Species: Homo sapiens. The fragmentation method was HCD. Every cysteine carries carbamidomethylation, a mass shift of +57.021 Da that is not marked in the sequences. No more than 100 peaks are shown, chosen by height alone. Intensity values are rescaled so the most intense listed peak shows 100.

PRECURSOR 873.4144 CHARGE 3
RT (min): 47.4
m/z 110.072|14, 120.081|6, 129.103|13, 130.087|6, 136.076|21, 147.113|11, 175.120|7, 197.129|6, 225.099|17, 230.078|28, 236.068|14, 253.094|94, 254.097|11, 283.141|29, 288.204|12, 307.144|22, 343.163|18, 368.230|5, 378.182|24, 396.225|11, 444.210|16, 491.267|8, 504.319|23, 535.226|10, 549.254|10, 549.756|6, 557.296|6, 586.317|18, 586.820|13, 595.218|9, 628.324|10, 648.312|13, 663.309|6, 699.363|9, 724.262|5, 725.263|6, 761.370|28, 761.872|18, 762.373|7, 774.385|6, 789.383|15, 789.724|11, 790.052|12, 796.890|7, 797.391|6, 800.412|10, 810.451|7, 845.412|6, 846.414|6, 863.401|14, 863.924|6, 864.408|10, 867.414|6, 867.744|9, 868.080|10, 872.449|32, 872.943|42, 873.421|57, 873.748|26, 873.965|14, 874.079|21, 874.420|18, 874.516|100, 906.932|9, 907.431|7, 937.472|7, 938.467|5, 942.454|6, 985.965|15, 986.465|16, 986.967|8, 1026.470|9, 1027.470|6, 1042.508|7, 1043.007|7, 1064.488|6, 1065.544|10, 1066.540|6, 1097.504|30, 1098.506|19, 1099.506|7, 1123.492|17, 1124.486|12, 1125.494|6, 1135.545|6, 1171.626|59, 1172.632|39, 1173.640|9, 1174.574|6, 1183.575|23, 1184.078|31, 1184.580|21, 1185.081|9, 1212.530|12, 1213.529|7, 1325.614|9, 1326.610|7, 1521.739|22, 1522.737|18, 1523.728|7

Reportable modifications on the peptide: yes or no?
Yes. Present: deamidation on N1.

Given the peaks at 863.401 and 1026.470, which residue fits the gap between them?
The observed gap, 163.069, agrees with the residue mass of tyrosine (Y), 163.063.

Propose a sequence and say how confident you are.
- N(deam)HPGQISAGYAPVLDCHTAHIACK	99%

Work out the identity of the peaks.
147.113  y1
307.144  y2
378.182  y3
491.267  y4
628.324  y5
699.363  y6
800.412  y7
937.472  y8
1212.530  y10
1325.614  y11
663.309  y11++
796.890  y14++
906.932  y16++
942.454  y17++
985.965  y18++
1042.508  y19++
1183.575  y22++
789.383  y22+++
253.094  b2
535.226  b5
648.312  b6
863.401  b9
1026.470  b10
1097.504  b11
549.254  b11++
1521.739  b15
761.370  b15++
1064.488  b20++
129.103  y1-H2O
130.087  y1-NH3
1174.574  y22-H2O++
236.068  b2-NH3
225.099  a2
867.414  p-H2O+++
873.421  p+++
197.129  int PV
283.141  int PGQ
396.225  int PGQI
110.072  imm H
136.076  imm Y
254.097  b2 iso1
549.756  b11++ iso1
761.872  b15++ iso1
762.373  b15++ iso2
789.724  y22+++ iso1
790.052  y22+++ iso2
797.391  y14++ iso1
864.408  b9 iso1
867.744  p-H2O+++ iso1
868.080  p-H2O+++ iso2
873.748  p+++ iso1
874.079  p+++ iso2
874.420  p+++ iso3
907.431  y16++ iso1
938.467  y8 iso1
986.465  y18++ iso1
986.967  y18++ iso2
1027.470  b10 iso1
1043.007  y19++ iso1
1098.506  b11 iso1
1099.506  b11 iso2
1184.078  y22++ iso1
1184.580  y22++ iso2
1185.081  y22++ iso3
1213.529  y10 iso1
1326.610  y11 iso1
1522.737  b15 iso1
1523.728  b15 iso2